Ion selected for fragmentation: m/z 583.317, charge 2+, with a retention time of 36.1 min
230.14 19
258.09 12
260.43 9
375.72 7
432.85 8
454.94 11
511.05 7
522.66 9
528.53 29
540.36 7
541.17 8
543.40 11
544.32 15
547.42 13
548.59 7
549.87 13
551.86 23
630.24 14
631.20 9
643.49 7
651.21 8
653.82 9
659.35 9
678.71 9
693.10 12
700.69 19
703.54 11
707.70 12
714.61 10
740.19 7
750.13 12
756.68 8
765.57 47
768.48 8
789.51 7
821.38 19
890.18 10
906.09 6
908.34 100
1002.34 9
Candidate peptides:
1. (+57.02)-SLSQNYGVLK | medium
Fragment annotation:
230.14 a(2)
258.09 b(2)
454.94 y(8)^2 or b(4)-H2O
511.05 y(9)^2
693.10 y(6)
750.13 b(6)
821.38 y(7)
906.09 b(8)
908.34 y(8)
1002.34 b(9)-NH3

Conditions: The biological source of the sample is Mus musculus. Sample details: material: heart ventricle lysate. Proteins were proteolysed with trypsin. Recorded with CID fragmentation (instrument: LTQ Orbitrap Discovery). Fragment m/z values are accurate only to about 0.5.